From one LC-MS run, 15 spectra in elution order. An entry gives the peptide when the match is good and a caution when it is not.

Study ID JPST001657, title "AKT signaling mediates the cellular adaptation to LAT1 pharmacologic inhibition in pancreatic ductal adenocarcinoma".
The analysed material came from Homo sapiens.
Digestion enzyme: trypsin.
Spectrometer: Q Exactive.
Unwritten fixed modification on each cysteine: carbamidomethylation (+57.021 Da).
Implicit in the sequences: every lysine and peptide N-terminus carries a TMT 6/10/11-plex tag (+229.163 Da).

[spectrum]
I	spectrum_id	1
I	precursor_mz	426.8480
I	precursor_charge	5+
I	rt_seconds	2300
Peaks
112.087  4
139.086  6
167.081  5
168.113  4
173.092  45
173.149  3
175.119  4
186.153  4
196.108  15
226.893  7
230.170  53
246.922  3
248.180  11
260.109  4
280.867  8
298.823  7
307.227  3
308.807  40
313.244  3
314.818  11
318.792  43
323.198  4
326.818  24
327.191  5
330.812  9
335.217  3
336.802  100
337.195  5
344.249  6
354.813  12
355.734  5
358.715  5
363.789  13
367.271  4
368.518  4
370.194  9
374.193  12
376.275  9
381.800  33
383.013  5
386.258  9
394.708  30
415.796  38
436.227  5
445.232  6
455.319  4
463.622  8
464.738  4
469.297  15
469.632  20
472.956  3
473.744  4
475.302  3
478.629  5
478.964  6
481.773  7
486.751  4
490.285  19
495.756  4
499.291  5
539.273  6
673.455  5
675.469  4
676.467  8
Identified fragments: 376.28 y_1, 367.27 y_2^2, 415.80 y_3^2, 337.20 b_4^2, 394.71 b_5^2, 445.23 b_6^2, 495.76 b_7^2, 539.27 b_8^2, 436.23 b_6-H2O^2, 486.75 b_7-H2O^2, 112.09 immonium R-NH3, 230.17 intact tag
Candidate peptides:
#1 RASEDTTSGS[Dehydrated]PPKK, long shot, 25%
#2 RASEDTTS[Dehydrated]GSPPKK, long shot, 5%
#3 another sequence or form, likely, 70%

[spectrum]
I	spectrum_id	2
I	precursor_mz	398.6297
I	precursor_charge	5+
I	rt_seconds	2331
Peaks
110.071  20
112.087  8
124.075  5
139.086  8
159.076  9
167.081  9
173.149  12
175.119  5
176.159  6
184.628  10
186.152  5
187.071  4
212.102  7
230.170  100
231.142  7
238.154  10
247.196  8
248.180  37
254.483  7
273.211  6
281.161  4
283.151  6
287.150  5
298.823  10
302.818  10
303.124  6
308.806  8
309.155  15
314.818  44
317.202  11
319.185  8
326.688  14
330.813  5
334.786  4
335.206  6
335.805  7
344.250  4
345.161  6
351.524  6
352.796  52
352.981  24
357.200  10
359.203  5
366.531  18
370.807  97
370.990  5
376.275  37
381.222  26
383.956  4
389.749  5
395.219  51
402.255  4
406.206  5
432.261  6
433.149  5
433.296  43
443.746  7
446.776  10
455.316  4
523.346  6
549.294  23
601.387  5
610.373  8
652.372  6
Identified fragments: 376.28 y_1, 433.30 y_2, 446.78 y_7^2, 652.37 b_3, 326.69 b_3^2, 395.22 b_4^2, 443.75 b_5^2, 549.29 b_7^2, 366.53 b_7^3, 309.16 int. PPN, 406.21 int. PPNP, 110.07 immonium H, 112.09 immonium R-NH3, 230.17 intact tag
Candidate peptides:
#1 RHEHPPNPPVS[Dehydrated]PGK, long shot, 35%
#2 another sequence or form, likely, 65%

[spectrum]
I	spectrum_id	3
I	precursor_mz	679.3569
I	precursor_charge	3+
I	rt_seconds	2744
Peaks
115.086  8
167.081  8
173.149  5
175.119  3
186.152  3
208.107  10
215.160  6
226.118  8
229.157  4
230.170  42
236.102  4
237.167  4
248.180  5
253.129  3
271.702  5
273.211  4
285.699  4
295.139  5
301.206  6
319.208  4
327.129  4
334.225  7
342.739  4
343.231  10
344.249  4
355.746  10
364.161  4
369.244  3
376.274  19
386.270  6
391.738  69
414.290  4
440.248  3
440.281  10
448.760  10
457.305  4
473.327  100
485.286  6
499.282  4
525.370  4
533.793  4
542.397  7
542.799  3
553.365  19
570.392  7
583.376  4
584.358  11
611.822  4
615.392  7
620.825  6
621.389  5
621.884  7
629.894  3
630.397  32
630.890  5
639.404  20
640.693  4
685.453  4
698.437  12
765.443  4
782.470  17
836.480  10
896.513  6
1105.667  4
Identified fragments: 376.27 y_1, 473.33 y_2, 237.17 y_2^2, 698.44 y_4, 386.27 b_1, 457.31 b_2, 229.16 b_2^2, 570.39 b_3, 285.70 b_3^2, 334.23 b_4^2, 782.47 b_5, 391.74 b_5^2, 896.51 b_6, 448.76 b_6^2, 583.38 y_3-H2O, 584.36 y_3-NH3, 440.28 b_2-NH3, 553.37 b_3-NH3, 765.44 b_5-NH3, 440.25 b_6-NH3^2, 533.79 b_8-H3PO4^2, 620.83 b_10-H3PO4^2, 542.40 a_3, 226.12 int. PQ, 327.13 int. PN[Deamidated]N, 230.17 intact tag
Candidate peptides:
#1 RALPN[Deamidated]NT[Phospho]SSSPQPK, toss-up, 60%
#2 another sequence or form, toss-up, 40%

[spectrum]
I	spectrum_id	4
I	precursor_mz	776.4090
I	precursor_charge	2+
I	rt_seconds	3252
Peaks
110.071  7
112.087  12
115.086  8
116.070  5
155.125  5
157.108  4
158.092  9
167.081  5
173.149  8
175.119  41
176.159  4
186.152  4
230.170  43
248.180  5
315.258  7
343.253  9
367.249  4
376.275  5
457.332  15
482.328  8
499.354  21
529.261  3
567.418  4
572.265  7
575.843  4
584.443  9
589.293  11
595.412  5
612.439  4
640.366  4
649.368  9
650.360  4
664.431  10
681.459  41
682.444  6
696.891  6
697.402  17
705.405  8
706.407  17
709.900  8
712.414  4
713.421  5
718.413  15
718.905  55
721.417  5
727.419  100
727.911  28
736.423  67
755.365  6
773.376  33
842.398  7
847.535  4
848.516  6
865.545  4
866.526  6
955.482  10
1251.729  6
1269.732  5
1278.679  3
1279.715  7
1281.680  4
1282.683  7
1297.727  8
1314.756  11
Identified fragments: 175.12 y_1, 343.25 b_1, 499.35 b_2, 612.44 b_3, 157.11 y_1-H2O, 158.09 y_1-NH3, 755.37 y_7-H3PO4, 842.40 y_8-H3PO4, 955.48 y_9-H3PO4, 482.33 b_2-NH3, 595.41 b_3-NH3, 681.46 b_4-H2O, 682.44 b_4-NH3, 865.55 b_6-H2O, 866.53 b_6-NH3, 575.84 b_9-H3PO4^2, 1279.72 b_10-H3PO4, 640.37 b_10-H3PO4^2, 315.26 a_1, 584.44 a_3, 727.42 prec-H3PO4^2, 112.09 immonium R-NH3, 230.17 intact tag
Candidate peptides:
#1 LRLSPSPTS[Phospho]Q[Deamidated]R, likely, 65%
#2 another sequence or form, long shot, 35%

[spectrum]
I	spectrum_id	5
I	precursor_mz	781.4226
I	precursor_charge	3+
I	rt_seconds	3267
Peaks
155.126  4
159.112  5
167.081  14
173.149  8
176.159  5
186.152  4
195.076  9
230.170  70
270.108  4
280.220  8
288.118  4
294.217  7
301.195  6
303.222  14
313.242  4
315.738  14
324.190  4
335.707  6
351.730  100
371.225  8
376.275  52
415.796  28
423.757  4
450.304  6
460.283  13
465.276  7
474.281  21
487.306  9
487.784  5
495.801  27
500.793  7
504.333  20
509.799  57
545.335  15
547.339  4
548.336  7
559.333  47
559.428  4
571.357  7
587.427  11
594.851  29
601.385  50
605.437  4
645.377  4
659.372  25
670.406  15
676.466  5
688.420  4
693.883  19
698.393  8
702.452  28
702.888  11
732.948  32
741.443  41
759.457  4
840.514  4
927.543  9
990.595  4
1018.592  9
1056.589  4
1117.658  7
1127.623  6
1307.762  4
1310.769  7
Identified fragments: 376.28 y_1, 504.33 y_2, 601.39 y_3, 301.20 y_3^2, 688.42 y_4, 759.46 y_5, 587.43 b_1, 294.22 b_1^2, 702.45 b_2, 351.73 b_2^2, 423.76 b_4^2, 474.28 b_5^2, 1018.59 b_6, 509.80 b_6^2, 1117.66 b_7, 559.33 b_7^2, 594.85 b_8^2, 659.37 b_9^2, 487.31 y_2-NH3, 670.41 y_4-H2O, 335.71 y_4-H2O^2, 741.44 y_5-H2O, 371.23 y_5-H2O^2, 840.51 y_6-H2O, 927.54 y_7-H3PO4, 1056.59 y_8-H3PO4, 1127.62 y_9-H3PO4, 465.28 b_5-H2O^2, 500.79 b_6-H2O^2, 693.88 b_10-H3PO4^2, 559.43 a_1, 990.60 a_6, 230.17 intact tag
Candidate peptides:
#1 KN[Deamidated]GSTAVAES[Phospho]VASPQK, very likely, 90%
Elemental formula: C89[13C]12H172N22[15N]3O35P
Source protein: TP53-binding protein 1 (TP53BP1, Q12888)

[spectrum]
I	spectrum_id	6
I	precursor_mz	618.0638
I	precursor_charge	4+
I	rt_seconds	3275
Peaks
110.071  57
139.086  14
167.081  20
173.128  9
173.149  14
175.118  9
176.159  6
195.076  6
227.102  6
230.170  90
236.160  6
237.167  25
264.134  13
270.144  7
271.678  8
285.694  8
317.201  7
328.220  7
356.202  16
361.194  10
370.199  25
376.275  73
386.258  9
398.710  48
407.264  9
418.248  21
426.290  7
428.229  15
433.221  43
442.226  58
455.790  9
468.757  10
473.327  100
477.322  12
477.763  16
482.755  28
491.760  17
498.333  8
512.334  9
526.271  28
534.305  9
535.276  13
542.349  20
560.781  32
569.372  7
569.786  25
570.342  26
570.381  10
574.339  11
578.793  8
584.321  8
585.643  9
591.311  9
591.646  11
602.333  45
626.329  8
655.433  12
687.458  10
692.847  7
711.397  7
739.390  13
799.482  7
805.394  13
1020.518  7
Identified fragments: 376.28 y_1, 473.33 y_2, 237.17 y_2^2, 317.20 b_1, 418.25 b_2, 602.33 b_4, 739.39 b_5, 370.20 b_5^2, 398.71 b_6^2, 442.23 b_7^2, 491.76 b_8^2, 535.28 b_9^2, 578.79 b_10^2, 542.35 y_3-H3PO4, 271.68 y_3-H3PO4^2, 655.43 y_4-H3PO4, 328.22 y_4-H3PO4^2, 799.48 y_6-H3PO4, 584.32 b_4-H2O, 361.19 b_5-H2O^2, 433.22 b_7-H2O^2, 482.76 b_8-H2O^2, 526.27 b_9-H2O^2, 569.79 b_10-H2O^2, 626.33 b_11-H2O^2, 574.34 a_4, 711.40 a_5, 110.07 immonium H, 230.17 intact tag
Candidate peptides:
#1 STPSHGSVSSLNSTGSLS[Phospho]PK at M+1, very likely, 95%
Elemental formula: C95[13C]8H173N26[15N]2O39P
Source protein: Epidermal growth factor receptor substrate 15-like 1 (EPS15L1, Q9UBC2)

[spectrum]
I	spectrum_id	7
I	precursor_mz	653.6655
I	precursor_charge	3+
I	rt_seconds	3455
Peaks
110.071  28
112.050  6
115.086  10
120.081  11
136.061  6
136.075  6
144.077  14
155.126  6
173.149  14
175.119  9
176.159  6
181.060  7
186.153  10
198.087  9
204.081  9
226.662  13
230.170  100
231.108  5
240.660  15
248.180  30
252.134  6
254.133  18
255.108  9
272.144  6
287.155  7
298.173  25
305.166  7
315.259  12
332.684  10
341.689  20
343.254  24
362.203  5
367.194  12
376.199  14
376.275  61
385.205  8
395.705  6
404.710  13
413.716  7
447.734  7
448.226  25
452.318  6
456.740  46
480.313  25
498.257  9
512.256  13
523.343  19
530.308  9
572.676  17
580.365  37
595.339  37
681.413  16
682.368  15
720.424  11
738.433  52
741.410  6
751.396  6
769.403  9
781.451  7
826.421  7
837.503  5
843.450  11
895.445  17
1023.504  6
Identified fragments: 376.28 y_1, 523.34 y_2, 580.37 y_3, 681.41 y_4, 738.43 y_5, 837.50 y_6, 343.25 b_1, 480.31 b_2, 240.66 b_2^2, 595.34 b_3, 298.17 b_3^2, 682.37 b_4, 341.69 b_4^2, 769.40 b_5, 385.21 b_5^2, 826.42 b_6, 413.72 b_6^2, 720.42 y_5-H2O, 332.68 b_4-H2O^2, 751.40 b_5-H2O, 376.20 b_5-H2O^2, 404.71 b_6-H2O^2, 895.45 b_7-H3PO4, 448.23 b_7-H3PO4^2, 1023.50 b_8-H3PO4, 512.26 b_8-H3PO4^2, 315.26 a_1, 452.32 a_2, 741.41 a_5, 110.07 immonium H, 120.08 immonium F, 230.17 intact tag
Candidate peptides:
#1 LHDSSGS[Phospho]QVGTGFK at M+1, near certain, 98%
Elemental formula: C76[13C]8H135N20[15N]2O29P
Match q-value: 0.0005
Source protein: E3 SUMO-protein ligase RanBP2 (RANBP2, P49792)

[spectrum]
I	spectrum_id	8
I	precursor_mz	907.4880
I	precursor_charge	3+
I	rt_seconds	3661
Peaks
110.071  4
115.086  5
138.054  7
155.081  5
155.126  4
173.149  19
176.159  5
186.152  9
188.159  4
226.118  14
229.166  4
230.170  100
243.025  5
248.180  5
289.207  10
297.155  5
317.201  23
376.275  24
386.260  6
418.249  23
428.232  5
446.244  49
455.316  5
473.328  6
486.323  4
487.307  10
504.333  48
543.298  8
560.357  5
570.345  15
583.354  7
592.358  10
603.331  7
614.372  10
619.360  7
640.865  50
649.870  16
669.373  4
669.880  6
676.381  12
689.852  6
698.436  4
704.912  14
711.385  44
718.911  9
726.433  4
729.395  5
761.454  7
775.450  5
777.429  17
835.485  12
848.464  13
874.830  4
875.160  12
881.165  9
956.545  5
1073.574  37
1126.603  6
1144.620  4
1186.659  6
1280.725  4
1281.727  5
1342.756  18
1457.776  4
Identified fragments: 376.28 y_1, 504.33 y_2, 619.36 y_3, 676.38 y_4, 777.43 y_5, 848.46 y_6, 1073.57 y_8, 1186.66 y_9, 1342.76 y_11, 1457.78 y_12, 729.40 y_12^2, 956.55 y_14^2, 317.20 b_1, 446.24 b_2, 543.30 b_3, 689.85 b_8^2, 486.32 y_2-H2O, 487.31 y_2-NH3, 428.23 b_2-H2O, 711.39 b_5-H3PO4, 583.35 b_7-H3PO4^2, 1280.73 b_8-H3PO4, 640.87 b_8-H3PO4^2, 669.37 b_9-H3PO4^2, 718.91 b_10-H3PO4^2, 775.45 b_11-H3PO4^2, 289.21 a_1, 418.25 a_2, 874.83 prec-H3PO4^3, 226.12 int. PQ, 297.16 int. PQA, 455.32 int. PK, 570.35 int. PKN[Deamidated], 726.43 int. PKN[Deamidated]GV, 230.17 intact tag, 669.88 b_9-H3PO4^2 iso1, 875.16 prec-H3PO4^3 iso1, 1281.73 b_8-H3PO4 iso1
Candidate peptides:
#1 SEPVS[Phospho]PKN[Deamidated]GVLPQATGDQK, very likely, 90%
Elemental formula: C107[13C]12H198N26[15N]3O40P
Source protein: Chromodomain-helicase-DNA-binding protein 9 (CHD9, Q3L8U1)

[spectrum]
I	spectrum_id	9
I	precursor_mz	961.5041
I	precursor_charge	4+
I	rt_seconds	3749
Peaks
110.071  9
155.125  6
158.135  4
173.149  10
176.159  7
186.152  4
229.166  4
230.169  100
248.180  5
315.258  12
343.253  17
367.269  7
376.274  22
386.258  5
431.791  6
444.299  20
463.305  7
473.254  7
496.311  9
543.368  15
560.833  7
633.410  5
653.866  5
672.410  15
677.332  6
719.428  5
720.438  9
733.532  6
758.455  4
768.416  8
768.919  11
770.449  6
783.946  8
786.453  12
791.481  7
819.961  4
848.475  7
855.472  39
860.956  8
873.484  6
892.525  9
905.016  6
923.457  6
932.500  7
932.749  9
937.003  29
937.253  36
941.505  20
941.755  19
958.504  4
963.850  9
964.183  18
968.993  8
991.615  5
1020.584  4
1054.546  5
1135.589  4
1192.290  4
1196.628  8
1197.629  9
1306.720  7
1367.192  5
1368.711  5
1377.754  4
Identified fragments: 376.27 y_1, 733.53 y_2, 367.27 y_2^2, 431.79 y_3^2, 991.62 y_4, 496.31 y_4^2, 560.83 y_5^2, 1306.72 y_7, 653.87 y_7^2, 1377.75 y_8, 860.96 y_12^2, 968.99 y_14^2, 963.85 y_21^3, 343.25 b_1, 444.30 b_2, 543.37 b_3, 672.41 b_4, 786.45 b_5, 768.42 b_9^2, 855.47 b_6-H3PO4, 719.43 b_9-H3PO4^2, 783.95 b_10-H3PO4^2, 315.26 a_1, 758.46 a_5, 230.17 intact tag, 768.92 b_9^2 iso1, 964.18 y_21^3 iso1
Candidate peptides:
#1 LTVENS[Phospho]PKQEAGISEGQGTAGEEEEKK at M+1, very likely, 95%
Elemental formula: C149[13C]16H274N37[15N]4O60P
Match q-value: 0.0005
Source protein: Density-regulated protein (DENR, O43583)

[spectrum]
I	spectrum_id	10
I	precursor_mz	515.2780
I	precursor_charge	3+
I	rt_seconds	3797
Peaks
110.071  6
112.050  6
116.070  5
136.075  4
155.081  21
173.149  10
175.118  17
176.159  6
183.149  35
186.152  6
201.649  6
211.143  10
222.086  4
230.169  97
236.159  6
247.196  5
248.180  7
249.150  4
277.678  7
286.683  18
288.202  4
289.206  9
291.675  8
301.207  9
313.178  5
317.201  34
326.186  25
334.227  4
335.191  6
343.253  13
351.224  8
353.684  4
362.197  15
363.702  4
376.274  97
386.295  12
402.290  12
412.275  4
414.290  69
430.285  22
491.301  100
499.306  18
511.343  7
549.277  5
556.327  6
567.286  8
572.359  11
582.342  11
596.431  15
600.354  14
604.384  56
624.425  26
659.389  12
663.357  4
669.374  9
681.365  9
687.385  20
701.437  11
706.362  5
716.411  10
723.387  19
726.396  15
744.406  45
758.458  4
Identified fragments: 376.27 y_1, 491.30 y_2, 604.38 y_3, 701.44 y_4, 351.22 y_4^2, 758.46 y_5, 317.20 b_1, 430.29 b_2, 412.28 b_2-H2O, 499.31 b_3-H3PO4, 600.35 b_4-H3PO4, 687.39 b_5-H3PO4, 744.41 b_6-H3PO4, 289.21 a_1, 402.29 a_2, 155.08 int. GP, 183.15 int. PL-CO, 211.14 int. PL, 230.17 intact tag
Candidate peptides:
#1 SIS[Phospho]TSGPLDK at M+1, very likely, 85%
#2 SIST[Phospho]SGPLDK at M+1, long shot, 10%
#3 SISTS[Phospho]GPLDK at M+1, long shot, 5%
Elemental formula: C58[13C]8H114N13[15N]2O24P
Source protein: C-myc promoter-binding protein (DENND4A, Q7Z401)

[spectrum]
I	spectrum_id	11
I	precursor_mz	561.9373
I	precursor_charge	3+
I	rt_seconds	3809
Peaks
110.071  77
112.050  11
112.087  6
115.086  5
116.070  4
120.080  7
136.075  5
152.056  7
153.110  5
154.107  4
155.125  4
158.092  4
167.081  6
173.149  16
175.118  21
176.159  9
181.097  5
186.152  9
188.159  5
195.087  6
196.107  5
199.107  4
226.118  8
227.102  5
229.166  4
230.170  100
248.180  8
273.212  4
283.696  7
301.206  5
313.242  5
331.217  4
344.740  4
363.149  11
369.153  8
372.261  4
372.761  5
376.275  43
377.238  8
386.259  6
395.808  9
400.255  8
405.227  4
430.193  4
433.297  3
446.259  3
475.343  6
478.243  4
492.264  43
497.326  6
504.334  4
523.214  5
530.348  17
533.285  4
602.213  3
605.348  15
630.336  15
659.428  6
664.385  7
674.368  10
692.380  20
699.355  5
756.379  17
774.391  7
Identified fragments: 175.12 y_1, 405.23 y_3, 533.29 y_4, 630.34 y_5, 377.24 b_1, 492.26 b_2, 605.35 b_3, 692.38 b_4, 158.09 y_1-NH3, 699.36 y_6-H3PO4, 756.38 y_7-H3PO4, 674.37 b_4-H2O, 478.24 b_7-H3PO4^2, 664.39 a_4, 110.07 immonium H, 112.09 immonium R-NH3, 120.08 immonium F, 230.17 intact tag
Candidate peptides:
#1 FDLSHGS[Phospho]PQMVR at M+1, near certain, 98%
Elemental formula: C67[13C]4H113N19[15N]O23PS
Source protein: Kinase suppressor of Ras 1 (KSR1, Q8IVT5)

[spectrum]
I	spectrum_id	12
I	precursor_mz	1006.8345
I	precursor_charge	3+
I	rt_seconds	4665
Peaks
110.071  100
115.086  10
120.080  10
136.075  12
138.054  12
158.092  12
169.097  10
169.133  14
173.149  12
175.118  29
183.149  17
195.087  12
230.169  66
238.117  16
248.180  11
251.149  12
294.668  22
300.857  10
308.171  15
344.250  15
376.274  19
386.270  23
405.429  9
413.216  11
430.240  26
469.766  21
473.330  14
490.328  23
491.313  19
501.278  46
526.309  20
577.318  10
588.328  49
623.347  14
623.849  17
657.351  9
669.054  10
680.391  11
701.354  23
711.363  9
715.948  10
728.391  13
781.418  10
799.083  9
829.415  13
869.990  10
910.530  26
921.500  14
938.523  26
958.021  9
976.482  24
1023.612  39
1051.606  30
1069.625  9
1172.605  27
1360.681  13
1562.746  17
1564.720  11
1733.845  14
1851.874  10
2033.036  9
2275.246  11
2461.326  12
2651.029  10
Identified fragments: 175.12 y_1, 430.24 y_4, 501.28 y_5, 701.35 y_7, 829.42 y_8, 976.48 y_9, 1172.61 y_11, 1360.68 y_13, 1562.75 y_15, 386.27 b_1, 158.09 y_1-NH3, 413.22 y_4-NH3, 657.35 b_4-H3PO4, 728.39 b_5-H3PO4, 938.52 b_7-H3PO4, 469.77 b_7-H3PO4^2, 1051.61 b_8-H3PO4, 526.31 b_8-H3PO4^2, 623.35 b_10-H3PO4^2, 169.10 int. AP, 195.09 int. HG, 251.15 int. IH, 308.17 int. IHG, 110.07 immonium H, 120.08 immonium F, 230.17 intact tag, 623.85 b_10-H3PO4^2 iso1
Candidate peptides:
#1 RS[Phospho]N[Deamidated]SAPLIHGLSDTSPVFQAEAPSAR, very likely, 90%
Elemental formula: C124[13C]4H206N36[15N]O45P
Source protein: PPP2R1A-PPP2R2A-interacting phosphatase regulator 1 (PABIR1, Q96E09)

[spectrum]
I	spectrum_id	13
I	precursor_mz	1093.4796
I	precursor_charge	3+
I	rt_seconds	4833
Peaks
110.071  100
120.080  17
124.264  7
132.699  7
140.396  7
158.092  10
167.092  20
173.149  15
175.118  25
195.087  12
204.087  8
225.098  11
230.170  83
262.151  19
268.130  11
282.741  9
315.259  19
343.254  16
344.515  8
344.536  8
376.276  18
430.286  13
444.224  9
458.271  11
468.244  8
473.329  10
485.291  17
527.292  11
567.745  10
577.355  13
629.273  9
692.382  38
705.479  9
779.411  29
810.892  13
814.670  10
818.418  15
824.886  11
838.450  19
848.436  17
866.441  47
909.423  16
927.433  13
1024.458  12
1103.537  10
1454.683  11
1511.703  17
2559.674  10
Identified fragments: 175.12 y_1, 262.15 y_2, 343.25 b_1, 430.29 b_2, 577.36 b_3, 692.38 b_4, 779.41 b_5, 866.44 b_6, 1454.68 b_12, 1511.70 b_13, 824.89 b_14^2, 158.09 y_1-NH3, 458.27 y_4-H3PO4, 909.42 y_8-H3PO4, 1024.46 y_9-H3PO4, 848.44 b_6-H2O, 315.26 a_1, 838.45 a_6, 167.09 int. GH-CO, 195.09 int. GH, 225.10 int. HS, 110.07 immonium H, 120.08 immonium F, 230.17 intact tag
Candidate peptides:
#1 LSFDSSPTSSTDGHSSYGLDSGFCT[Phospho]ISR at M+1, likely, 65%
#2 LSFDSSPTSSTDGHSSYGLDSGFCTIS[Phospho]R at M+1, long shot, 10%
#3 LSFDSSPTSSTDGHSSYGLDS[Phospho]GFCTISR at M+1, long shot, 10%
Source protein: Cdc42 effector protein 1 (CDC42EP1, Q00587)

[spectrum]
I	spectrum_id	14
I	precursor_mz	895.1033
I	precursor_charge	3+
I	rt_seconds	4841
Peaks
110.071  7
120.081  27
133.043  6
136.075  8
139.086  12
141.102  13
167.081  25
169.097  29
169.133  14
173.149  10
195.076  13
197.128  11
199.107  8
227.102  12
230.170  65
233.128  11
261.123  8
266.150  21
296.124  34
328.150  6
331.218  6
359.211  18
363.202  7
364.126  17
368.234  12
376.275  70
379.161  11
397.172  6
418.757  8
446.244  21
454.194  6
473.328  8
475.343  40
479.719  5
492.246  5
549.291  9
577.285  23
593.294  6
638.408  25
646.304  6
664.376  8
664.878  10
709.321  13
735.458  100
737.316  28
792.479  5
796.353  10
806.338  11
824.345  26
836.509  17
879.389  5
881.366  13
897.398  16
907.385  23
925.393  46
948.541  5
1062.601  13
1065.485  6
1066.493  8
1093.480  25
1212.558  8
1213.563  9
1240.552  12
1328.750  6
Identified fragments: 376.28 y_1, 475.34 y_2, 638.41 y_3, 735.46 y_4, 368.23 y_4^2, 836.51 y_5, 418.76 y_5^2, 1062.60 y_7, 359.21 b_1, 446.24 b_2, 577.29 b_3, 737.32 b_4, 664.38 y_10-H2O^2, 806.34 b_5-H3PO4, 907.39 b_6-H3PO4, 331.22 a_1, 549.29 a_3, 709.32 a_4, 169.13 int. PV-CO, 197.13 int. PV, 199.11 int. TP, 227.10 int. PE, 233.13 int. PY-CO, 261.12 int. PY, 328.15 int. PET, 120.08 immonium F, 133.04 immonium C(cam), 136.08 immonium Y, 230.17 intact tag, 664.88 y_10-H2O^2 iso1
Candidate peptides:
#1 ESMCS[Phospho]TP[Oxidation]AFPVSPETPYVK at M+2, toss-up, 45%
#2 ESMCS[Phospho]TPAFP[Oxidation]VSPETPYVK at M+2, toss-up, 40%
#3 another sequence or form, long shot, 15%
Source protein: Tensin-3 (TNS3, Q68CZ2)

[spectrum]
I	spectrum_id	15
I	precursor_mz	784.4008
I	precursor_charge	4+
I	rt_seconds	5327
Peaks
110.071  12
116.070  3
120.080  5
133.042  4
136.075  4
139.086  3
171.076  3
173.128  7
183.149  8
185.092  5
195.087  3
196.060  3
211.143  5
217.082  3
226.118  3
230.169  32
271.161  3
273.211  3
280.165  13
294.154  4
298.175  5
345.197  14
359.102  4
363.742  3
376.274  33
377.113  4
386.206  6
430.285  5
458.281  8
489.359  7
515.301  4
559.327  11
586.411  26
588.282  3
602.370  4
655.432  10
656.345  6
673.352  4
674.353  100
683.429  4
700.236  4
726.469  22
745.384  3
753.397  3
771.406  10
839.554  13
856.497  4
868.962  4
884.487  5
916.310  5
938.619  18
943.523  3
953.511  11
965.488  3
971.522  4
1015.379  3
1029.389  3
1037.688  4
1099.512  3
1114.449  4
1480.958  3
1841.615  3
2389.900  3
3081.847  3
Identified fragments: 376.27 y_1, 489.36 y_2, 586.41 y_3, 345.20 b_1, 458.28 b_2, 559.33 b_3, 674.35 b_4, 771.41 b_5, 884.49 b_6, 971.52 b_7, 655.43 y_4-H3PO4, 726.47 y_5-H3PO4, 363.74 y_5-H3PO4^2, 839.55 y_6-H3PO4, 938.62 y_7-H3PO4, 1037.69 y_8-H3PO4, 868.96 y_14-H3PO4^2, 656.35 b_4-H2O, 953.51 b_7-H2O, 430.29 a_2, 856.50 a_6, 943.52 a_7, 183.15 int. PL-CO, 195.09 int. GH, 211.14 int. PL, 217.08 int. TD, 280.17 int. PLS-H2O, 294.15 int. GHV, 298.18 int. PLS, 359.10 int. CTD-H2O, 377.11 int. CTD, 110.07 immonium H, 133.04 immonium C(cam), 230.17 intact tag
Candidate peptides:
#1 DITDPLSLNTCTDEGHVVLAS[Phospho]PLK at M+1, likely, 70%
#2 DITDPLSLN[Deamidated]TCTDEGHVVLAS[Phospho]PLK, long shot, 30%
Source protein: 7SK snRNA methylphosphate capping enzyme (MEPCE, Q7L2J0)